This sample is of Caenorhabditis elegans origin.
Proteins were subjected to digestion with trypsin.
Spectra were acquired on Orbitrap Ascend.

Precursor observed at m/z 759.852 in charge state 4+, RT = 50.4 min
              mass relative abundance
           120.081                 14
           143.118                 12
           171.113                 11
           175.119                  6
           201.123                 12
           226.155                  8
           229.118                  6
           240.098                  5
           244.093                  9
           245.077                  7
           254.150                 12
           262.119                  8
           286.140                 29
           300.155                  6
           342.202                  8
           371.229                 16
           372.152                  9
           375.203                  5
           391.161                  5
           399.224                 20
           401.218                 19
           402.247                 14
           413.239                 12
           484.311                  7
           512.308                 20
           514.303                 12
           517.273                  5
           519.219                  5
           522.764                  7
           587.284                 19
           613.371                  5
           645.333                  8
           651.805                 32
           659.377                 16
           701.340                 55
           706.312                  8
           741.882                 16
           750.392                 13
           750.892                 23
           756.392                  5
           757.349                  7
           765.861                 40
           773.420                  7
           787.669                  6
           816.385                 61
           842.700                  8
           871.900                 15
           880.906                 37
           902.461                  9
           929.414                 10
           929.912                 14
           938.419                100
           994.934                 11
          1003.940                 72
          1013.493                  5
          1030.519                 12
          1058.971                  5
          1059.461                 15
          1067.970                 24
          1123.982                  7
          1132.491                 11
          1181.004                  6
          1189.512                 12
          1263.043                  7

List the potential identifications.
  VADILFNEQMDETEVEERNEQDVQR (confidence 99%)

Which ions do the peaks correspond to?
F immonium: 120.081
a2: 143.118
b2: 171.113
y1: 175.119
internal-DI-CO: 201.123
internal-DI: 229.118
internal-NE: 244.093
internal-DE: 245.077
internal-FN: 262.119
b3: 286.140
internal-ADI: 300.155
internal-DIL: 342.202
a4: 371.229
internal-NEQ: 372.152
internal-LFN: 375.203
internal-FNE: 391.161
b4: 399.224
y3: 402.247
internal-ADIL: 413.239
a5: 484.311
b5: 512.308
y4: 517.273
internal-FNEQ: 519.219
y8++: 522.764
y9++: 587.284
y5: 645.333
y10++: 651.805
b6: 659.377
y11++: 701.340
b7-NH3: 756.392
y6-NH3: 757.349
y12++: 765.861
b7: 773.420
y13++: 816.385
y14-H2O++: 871.900
y14++: 880.906
b8: 902.461
y15-H2O++: 929.414
y15-NH3++: 929.912
y15++: 938.419
y16-H2O++: 994.934
y16++: 1003.940
b9-NH3: 1013.493
b9: 1030.519
y17-H2O++: 1058.971
y17-NH3++: 1059.461
y17++: 1067.970
y18-NH3++: 1123.982
y18++: 1132.491
y19-NH3++: 1181.004
y19++: 1189.512
y20++: 1263.043

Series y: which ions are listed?
y1, y3, y4, y5, y8, y9, y10, y11, y12, y13, y14, y15, y16, y17, y18, y19 and y20.